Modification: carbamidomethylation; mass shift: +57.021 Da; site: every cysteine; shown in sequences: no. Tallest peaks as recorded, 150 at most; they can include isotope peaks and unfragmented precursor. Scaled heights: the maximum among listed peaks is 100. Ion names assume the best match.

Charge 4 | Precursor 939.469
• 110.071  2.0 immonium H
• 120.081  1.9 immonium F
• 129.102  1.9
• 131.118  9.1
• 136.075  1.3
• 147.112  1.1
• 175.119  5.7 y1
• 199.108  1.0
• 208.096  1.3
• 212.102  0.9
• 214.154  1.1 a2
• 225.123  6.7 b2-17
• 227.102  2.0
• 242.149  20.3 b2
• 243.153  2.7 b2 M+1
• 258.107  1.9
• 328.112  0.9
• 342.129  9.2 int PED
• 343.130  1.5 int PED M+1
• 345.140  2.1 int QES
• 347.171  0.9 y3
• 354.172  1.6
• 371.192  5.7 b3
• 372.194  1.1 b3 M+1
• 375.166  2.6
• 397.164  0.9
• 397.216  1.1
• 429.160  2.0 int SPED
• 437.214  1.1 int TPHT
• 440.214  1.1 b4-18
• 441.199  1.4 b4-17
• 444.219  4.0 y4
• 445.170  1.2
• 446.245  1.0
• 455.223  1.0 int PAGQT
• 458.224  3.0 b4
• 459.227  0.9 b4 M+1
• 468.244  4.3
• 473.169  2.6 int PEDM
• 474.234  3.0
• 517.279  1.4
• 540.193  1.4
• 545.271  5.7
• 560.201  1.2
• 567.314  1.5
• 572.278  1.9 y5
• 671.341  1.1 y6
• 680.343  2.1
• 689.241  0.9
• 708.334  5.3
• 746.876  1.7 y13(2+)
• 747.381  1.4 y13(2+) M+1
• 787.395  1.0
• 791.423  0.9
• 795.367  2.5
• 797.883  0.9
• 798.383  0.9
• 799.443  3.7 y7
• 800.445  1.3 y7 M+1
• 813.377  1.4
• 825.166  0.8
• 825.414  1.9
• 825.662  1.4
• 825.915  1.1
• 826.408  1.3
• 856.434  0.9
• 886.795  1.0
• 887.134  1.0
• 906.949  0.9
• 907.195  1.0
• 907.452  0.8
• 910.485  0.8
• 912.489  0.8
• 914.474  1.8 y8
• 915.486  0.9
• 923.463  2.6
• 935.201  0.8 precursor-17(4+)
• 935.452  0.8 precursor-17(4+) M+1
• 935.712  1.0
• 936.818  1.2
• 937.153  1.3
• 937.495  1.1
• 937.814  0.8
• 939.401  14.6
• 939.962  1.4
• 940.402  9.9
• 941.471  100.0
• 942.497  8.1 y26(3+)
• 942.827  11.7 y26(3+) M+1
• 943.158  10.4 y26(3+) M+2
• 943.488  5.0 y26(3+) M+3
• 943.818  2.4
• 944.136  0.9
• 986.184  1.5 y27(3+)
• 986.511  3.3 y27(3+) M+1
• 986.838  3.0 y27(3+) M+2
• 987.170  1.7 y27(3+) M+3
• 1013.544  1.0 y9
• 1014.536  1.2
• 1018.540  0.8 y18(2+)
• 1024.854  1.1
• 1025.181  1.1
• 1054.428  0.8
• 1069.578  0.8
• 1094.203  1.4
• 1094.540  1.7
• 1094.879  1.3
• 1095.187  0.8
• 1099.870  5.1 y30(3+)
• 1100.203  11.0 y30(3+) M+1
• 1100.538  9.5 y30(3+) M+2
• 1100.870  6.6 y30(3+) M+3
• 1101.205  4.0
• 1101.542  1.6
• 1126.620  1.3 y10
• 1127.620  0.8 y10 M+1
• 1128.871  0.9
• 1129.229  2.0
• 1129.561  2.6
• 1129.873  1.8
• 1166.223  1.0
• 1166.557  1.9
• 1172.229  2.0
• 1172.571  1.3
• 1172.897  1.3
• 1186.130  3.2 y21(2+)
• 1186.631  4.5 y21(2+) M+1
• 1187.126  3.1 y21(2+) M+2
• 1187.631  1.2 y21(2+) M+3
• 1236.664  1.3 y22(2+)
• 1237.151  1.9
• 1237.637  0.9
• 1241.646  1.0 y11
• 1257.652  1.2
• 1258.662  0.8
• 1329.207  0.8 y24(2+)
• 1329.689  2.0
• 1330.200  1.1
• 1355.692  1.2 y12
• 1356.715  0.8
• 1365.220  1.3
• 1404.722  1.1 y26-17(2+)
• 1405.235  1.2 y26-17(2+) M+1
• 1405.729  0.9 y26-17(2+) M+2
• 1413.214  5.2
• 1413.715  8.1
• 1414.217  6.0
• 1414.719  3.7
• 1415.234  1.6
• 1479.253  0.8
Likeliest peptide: LQESPEDMPAGQTPHTVILFAHNDLVDKVQPGDR, probability 90%
Calculated mass: 3753.8421 Da
Intensity explained: 41%
Bond coverage: 21 of 33
Taxon: Homo sapiens

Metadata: Species: Homo sapiens. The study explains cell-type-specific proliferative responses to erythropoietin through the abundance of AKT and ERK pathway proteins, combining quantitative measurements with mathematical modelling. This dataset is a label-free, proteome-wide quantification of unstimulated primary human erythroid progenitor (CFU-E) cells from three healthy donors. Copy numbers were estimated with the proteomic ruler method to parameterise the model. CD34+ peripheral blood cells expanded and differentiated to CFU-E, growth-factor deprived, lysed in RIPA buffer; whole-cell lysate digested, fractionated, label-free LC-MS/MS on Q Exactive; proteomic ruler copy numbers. Sample conditions: strain: primary erythroid progenitor (CFU-E) cells; material: whole cell lysate; clinical group: healthy donor; treatment: unstimulated, growth factor deprived; method: label-free LC-MS/MS, Q Exactive. Peptides were produced with trypsin as the protease. Fragmentation | HCD.